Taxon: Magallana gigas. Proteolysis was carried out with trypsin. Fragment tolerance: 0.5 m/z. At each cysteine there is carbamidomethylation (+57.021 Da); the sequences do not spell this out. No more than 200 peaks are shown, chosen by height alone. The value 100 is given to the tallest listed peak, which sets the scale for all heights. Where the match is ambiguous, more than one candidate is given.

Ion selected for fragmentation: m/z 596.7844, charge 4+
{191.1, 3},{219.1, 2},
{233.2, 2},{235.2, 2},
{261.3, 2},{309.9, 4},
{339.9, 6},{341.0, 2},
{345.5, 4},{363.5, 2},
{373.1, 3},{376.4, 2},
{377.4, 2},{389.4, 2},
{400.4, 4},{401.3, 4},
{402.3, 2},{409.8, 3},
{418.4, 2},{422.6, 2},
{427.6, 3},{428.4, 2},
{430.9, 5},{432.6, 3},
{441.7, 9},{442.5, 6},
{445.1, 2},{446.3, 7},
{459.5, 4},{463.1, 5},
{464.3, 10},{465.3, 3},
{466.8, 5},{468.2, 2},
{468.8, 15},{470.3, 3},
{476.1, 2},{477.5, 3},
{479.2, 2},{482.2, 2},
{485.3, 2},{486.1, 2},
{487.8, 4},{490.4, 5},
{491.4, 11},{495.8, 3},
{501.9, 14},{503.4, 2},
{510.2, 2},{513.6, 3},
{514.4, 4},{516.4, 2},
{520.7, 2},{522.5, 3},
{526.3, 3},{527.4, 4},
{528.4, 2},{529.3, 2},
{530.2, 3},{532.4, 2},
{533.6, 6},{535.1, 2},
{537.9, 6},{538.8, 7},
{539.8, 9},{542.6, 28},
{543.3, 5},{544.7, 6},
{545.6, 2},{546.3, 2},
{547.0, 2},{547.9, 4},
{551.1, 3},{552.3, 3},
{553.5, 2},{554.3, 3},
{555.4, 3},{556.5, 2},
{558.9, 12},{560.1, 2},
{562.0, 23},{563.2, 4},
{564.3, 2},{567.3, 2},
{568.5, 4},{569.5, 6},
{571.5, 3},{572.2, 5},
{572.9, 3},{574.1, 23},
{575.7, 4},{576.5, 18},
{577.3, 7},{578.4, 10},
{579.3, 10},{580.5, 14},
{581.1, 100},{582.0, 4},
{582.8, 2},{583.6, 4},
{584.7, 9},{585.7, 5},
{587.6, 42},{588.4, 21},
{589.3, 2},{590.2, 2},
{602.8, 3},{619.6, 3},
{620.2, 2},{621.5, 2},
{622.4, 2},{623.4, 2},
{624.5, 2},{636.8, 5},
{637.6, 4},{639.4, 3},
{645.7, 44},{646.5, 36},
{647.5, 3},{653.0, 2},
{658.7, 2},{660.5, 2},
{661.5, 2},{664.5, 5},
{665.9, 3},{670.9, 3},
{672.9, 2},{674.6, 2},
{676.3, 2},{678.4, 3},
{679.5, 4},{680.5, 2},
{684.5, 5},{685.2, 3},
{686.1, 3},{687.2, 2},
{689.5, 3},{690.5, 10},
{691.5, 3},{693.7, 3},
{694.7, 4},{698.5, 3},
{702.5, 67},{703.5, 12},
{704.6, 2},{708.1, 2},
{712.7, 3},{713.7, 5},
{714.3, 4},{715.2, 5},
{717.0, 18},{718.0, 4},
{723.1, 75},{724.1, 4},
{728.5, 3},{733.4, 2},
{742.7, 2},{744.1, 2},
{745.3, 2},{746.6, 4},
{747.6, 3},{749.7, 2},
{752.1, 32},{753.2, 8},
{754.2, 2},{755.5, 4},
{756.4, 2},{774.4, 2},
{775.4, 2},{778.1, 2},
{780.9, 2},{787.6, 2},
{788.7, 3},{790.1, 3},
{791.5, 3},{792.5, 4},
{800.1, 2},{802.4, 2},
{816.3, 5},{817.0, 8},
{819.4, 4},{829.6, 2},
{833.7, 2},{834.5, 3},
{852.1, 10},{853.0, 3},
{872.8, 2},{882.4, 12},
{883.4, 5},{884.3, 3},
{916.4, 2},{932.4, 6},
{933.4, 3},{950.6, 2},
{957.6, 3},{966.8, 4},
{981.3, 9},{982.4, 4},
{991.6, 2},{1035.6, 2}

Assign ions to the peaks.
  219.1 b2
  441.7 b8 2+
  468.8 y11 3+
  491.4 b9 2+
  501.9 y12 3+
  554.3 b5
  558.9 y8 2+
  645.7 y10 2+
  678.4 y5
  690.5 y17 3+
  702.5 y11 2+
  723.1 y18 3+
  752.1 y12 2+
  852.1 y14 2+
  882.4 b8
  883.4 b8 isotope
  981.3 b9
  982.4 b9 isotope

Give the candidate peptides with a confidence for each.
M(+15.99)APHTQAEVLSSHWDRPYSR [99%]

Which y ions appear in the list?
y5, y8, y10, y11, y12, y14, y17 and y18.

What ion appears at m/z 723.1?
The ion y18 3+ gives the peak at m/z 723.1; it corresponds to the last 18 residues (PHTQAEVLSSHWDRPYSR), charge 3+.

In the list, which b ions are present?
b2, b5, b8 and b9.

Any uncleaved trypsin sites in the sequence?
No, none.